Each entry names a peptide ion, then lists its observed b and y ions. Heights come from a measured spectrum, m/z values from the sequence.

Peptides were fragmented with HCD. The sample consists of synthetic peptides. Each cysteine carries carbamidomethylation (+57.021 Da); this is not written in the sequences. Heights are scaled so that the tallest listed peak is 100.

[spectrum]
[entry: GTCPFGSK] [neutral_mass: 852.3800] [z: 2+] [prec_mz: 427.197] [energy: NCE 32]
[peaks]
147.113[19] [y1] | 159.076[15] [b2] | 234.145[8] [y2] | 268.147[6] [y5^2] | 291.166[39] [y3] | 319.107[2] [b3] | 348.163[13] [y6^2] | 438.235[32] [y4] | 535.287[100] [y5] | 695.318[41] [y6]

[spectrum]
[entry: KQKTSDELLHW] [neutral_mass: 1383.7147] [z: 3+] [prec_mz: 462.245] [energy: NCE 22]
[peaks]
205.097[46] [y1] | 243.655[1] [b4^2] | 257.161[2] [b2] | 284.666[2] [y4^2] | 287.171[2] [b5^2] | 342.156[15] [y2] | 344.685[23] [b6^2] | 406.701[1] [y6^2] | 409.206[8] [b7^2] | 455.240[16] [y3]
465.748[10] [b8^2] | 486.303[1] [b4] | 522.290[12] [b9^2] | 564.788[9] [y9^2] | 568.324[24] [y4] | 590.820[100] [b10^2] | 628.817[26] [y10^2] | 688.362[2] [b6] | 697.367[13] [y5] | 812.394[5] [y6]
817.405[1] [b7] | 899.426[2] [y7] | 930.489[2] [b8] | 1000.473[2] [y8] | 1043.573[8] [b9]

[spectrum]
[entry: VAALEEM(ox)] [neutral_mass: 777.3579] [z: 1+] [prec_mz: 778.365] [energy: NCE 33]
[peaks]
166.053[100] [y1] | 171.113[16] [b2] | 242.150[35] [b3] | 295.096[74] [y2] | 355.234[4] [b4] | 484.277[46] [b5] | 537.222[13] [y4] | 608.260[8] [y5] | 613.319[41] [b6]

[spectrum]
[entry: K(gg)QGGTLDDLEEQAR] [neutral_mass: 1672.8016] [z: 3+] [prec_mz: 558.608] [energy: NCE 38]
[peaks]
175.119[19] [y1] | 246.156[12] [y2] | 350.193[1] [b6^2] | 371.204[16] [b2] | 374.215[27] [y3] | 407.706[1] [b7^2] | 428.225[4] [b3] | 465.220[1] [b8^2] | 485.247[13] [b4] | 503.257[67] [y4]
586.294[25] [b5] | 632.300[100] [y5] | 699.378[9] [b6] | 745.384[25] [y6] | 814.405[6] [b7] | 860.411[19] [y7] | 929.432[25] [b8] | 975.438[15] [y8] | 1042.516[2] [b9]

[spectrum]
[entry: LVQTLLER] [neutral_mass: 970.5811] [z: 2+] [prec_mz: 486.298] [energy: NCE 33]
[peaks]
175.119[65] [y1] | 213.160[16] [b2] | 304.162[14] [y2] | 417.246[19] [y3] | 429.756[4] [y7^2] | 530.330[21] [y4] | 631.377[53] [y5] | 759.436[100] [y6] | 858.504[11] [y7]

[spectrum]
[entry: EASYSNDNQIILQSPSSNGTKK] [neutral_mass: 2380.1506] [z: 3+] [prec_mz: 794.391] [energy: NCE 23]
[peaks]
201.087[11] [b2] | 453.238[11] [y9^2] | 573.809[17] [y11^2] | 818.437[6] [y8] | 865.458[22] [y16^2] | 905.469[11] [y9] | 922.479[50] [y17^2] | 965.995[100] [y18^2] | 1047.527[28] [y19^2] | 1091.043[39] [y20^2]

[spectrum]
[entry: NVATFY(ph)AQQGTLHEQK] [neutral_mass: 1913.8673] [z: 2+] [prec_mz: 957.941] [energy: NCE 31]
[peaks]
147.113[11] [y1] | 214.119[100] [b2] | 275.171[17] [y2] | 285.156[53] [b3] | 386.203[46] [b4] | 404.214[17] [y3] | 541.273[59] [y4] | 654.357[31] [y5] | 691.809[15] [y11^2] | 755.405[15] [y6]
765.343[23] [y12^2] | 776.302[6] [b6] | 812.426[79] [y7] | 815.867[45] [y13^2] | 847.339[12] [b7] | 851.385[46] [y14^2] | 940.485[32] [y8] | 1068.543[24] [y9] | 1139.580[85] [y10] | 1382.610[54] [y11]
1511.668[11] [b13] | 1529.678[27] [y12] | 1630.726[23] [y13] | 1701.763[10] [y14]

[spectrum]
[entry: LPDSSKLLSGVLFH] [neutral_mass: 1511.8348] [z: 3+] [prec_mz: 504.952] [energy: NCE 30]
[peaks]
156.077[100] [y1] | 211.144[14] [b2] | 303.145[44] [y2] | 314.669[7] [b6^2] | 326.171[2] [b3] | 371.211[21] [b7^2] | 386.721[5] [y7^2] | 416.229[23] [y3] | 507.311[5] [y9^2] | 549.314[7] [b11^2]
550.827[7] [y10^2] | 572.319[33] [y5] | 594.343[33] [y11^2] | 628.330[26] [b6] | 651.856[81] [y12^2] | 659.351[74] [y6] | 700.383[91] [y13^2] | 741.414[21] [b7] | 772.435[35] [y7] | 885.519[19] [y8]
1097.620[9] [b11]

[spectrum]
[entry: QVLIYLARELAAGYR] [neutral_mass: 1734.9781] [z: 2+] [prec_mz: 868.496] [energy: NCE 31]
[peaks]
175.119[100] [y1] | 228.134[57] [b2] | 341.218[70] [b3] | 395.204[11] [y3] | 454.302[26] [b4] | 466.241[13] [y4] | 503.775[7] [y9^2] | 537.278[17] [y5] | 650.362[37] [y6] | 698.391[11] [y12^2]
754.933[7] [y13^2] | 779.405[24] [y7] | 1086.631[20] [b9] | 1270.752[9] [b11] | 1341.789[9] [b12] | 1398.810[7] [b13] | 1561.874[17] [b14]